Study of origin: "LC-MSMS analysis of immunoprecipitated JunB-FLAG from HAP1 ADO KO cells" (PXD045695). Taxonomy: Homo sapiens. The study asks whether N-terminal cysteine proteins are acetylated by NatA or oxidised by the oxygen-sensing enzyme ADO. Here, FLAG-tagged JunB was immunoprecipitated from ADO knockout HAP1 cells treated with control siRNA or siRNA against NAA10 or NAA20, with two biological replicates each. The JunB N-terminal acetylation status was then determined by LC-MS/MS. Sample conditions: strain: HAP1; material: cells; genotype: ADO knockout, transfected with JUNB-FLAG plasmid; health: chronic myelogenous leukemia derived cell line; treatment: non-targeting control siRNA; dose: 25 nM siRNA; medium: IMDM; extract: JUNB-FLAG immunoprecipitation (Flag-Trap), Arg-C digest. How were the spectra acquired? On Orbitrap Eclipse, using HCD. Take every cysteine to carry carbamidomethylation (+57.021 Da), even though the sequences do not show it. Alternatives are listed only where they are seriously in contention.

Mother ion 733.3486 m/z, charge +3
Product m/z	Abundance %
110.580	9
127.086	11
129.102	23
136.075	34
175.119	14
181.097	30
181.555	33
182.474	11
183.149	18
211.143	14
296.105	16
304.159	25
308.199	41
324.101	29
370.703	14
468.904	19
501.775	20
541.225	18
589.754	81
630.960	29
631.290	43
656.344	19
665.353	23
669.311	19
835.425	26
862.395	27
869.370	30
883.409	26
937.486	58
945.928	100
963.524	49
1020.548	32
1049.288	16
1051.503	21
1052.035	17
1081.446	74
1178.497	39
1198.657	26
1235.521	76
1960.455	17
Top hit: PPLPAGTNSKGPPDFSSDEER (prob. 90%)
Chemical formula: C94H144N26O35; Calculated monoisotopic mass: 2197.0287 Da; Precursor mass error: -2.2 ppm; Bond coverage: 9 of 20; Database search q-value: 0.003; Protein: Lamina-associated polypeptide 2, isoform alpha (TMPO, P42166); Location: 51-71; Order taken from the database: P1-L3, P4-S9, P13-D14, F15-D18
Assigned peaks:
945.928 y18^2
589.754 y10^2
1235.521 y11
1081.446 y9
963.524 b10
308.199 b3
1178.497 y10
1020.548 b11
869.370 y7
883.409 b18^2
835.425 b9
304.159 y2
665.353 b14^2
501.775 b11-18^2
656.344 b14-18^2
183.149 int. PL-28
541.225 y9^2
211.143 int. PL
175.119 y1